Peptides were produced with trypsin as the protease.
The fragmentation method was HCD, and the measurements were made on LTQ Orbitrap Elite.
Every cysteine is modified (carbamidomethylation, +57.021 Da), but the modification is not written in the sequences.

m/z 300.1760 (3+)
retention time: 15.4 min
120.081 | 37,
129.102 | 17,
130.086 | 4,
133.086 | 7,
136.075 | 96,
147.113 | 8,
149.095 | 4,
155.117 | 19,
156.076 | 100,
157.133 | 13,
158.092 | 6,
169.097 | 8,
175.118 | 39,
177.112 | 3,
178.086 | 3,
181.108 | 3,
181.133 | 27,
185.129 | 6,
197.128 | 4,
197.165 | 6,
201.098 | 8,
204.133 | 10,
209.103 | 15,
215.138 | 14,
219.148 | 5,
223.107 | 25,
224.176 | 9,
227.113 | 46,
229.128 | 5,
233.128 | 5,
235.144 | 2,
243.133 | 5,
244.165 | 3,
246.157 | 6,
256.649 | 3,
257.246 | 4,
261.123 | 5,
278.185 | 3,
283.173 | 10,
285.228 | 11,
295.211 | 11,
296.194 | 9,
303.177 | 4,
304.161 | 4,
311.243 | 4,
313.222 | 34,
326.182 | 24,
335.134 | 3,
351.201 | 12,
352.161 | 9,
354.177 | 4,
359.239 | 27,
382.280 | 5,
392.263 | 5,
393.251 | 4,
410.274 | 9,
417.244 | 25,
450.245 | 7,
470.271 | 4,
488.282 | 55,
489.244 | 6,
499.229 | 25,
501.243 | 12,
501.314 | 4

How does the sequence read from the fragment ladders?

With a charge of 3+, the precursor at m/z 300.1760 amounts to 897.506 Da as a neutral molecule.

The y series is read from the C-terminus and starts from water plus a proton (19.018):
y1 156.076: +137.058 = H
y2 227.113: +71.037 = A
y3 326.182: +99.069 = V
y4 489.244: +163.062 = Y
End of the y ladder to MH+: 409.27 = an unassigned stretch

b ladder (N-terminus first), start = proton (1.007):
b(n) 313.222: +312.215 = a gap consistent with R + R
b(n) 410.274: +97.052 = P

Putting the steps together: [gap 312.215]PYVAH. This is not a full sequence.

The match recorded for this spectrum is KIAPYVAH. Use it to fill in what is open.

KIA accounts for the 312.215 gap (calc. 312.216).
The whole peptide comes to 897.507 Da, against 897.506 measured.

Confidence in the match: near certain
Labelled peaks:
156.076,y1
227.113,y2
326.182,y3
489.244,y4
313.222,b3
410.274,b4
209.103,y2-H2O
224.176,b2-H2O
295.211,b3-H2O
296.194,b3-NH3
392.263,b4-H2O
393.251,b4-NH3
197.128,b4-NH3^2+
285.228,a3
382.280,a4
157.133,int IA-CO
169.097,int AP
185.129,int IA
233.128,int PY-CO
261.123,int PY
136.075,imm Y